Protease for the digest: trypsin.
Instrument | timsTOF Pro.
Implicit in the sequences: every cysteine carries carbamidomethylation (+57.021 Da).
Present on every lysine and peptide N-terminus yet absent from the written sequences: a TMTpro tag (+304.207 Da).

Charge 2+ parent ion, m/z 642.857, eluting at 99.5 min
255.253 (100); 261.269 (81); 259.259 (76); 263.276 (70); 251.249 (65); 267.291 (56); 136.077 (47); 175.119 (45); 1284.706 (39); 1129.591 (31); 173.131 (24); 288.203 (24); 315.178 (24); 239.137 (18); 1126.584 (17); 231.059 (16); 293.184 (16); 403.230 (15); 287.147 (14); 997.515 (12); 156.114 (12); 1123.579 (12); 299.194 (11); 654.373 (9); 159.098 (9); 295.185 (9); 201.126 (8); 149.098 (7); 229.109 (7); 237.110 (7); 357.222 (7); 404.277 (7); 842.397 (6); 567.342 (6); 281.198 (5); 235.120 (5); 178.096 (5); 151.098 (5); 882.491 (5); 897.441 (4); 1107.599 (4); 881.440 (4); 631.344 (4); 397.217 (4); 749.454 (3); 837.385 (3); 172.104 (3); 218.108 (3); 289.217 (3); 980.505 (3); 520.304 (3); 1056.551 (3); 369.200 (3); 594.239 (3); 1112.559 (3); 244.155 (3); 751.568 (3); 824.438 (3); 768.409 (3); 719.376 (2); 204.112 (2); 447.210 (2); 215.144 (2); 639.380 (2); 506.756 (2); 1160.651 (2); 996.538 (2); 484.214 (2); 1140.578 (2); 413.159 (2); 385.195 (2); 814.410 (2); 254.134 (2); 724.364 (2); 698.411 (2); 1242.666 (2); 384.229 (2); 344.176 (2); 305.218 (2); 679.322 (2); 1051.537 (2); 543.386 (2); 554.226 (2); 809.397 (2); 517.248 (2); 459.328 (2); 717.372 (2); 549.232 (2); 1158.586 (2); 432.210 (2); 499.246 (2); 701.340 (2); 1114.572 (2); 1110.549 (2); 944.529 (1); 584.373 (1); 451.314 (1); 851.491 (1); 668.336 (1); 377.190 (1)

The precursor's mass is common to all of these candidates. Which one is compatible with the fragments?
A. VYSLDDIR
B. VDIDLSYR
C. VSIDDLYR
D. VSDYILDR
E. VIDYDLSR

A (VYSLDDIR). In terms of matched b and y ions, the counts are 10 for A, 3 for B, 3 for C, 5 for D and 3 for E.

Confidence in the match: high, 99%
Annotated peaks: 175.119 = y1 +R, 288.203 = y2 +I, 403.230 = y3 +D, 631.344 = y5 +LD, 881.440 = y7 +YS, 404.277 = b1 +V, 567.342 = b2 +Y, 654.373 = b3 +S, 882.491 = b5 +LD, 997.515 = b6 +D, 701.340 = y6-NH3, 432.210 = y7-H2O++, 749.454 = b4-H2O, 1284.706 = parent, 136.077 = Y immonium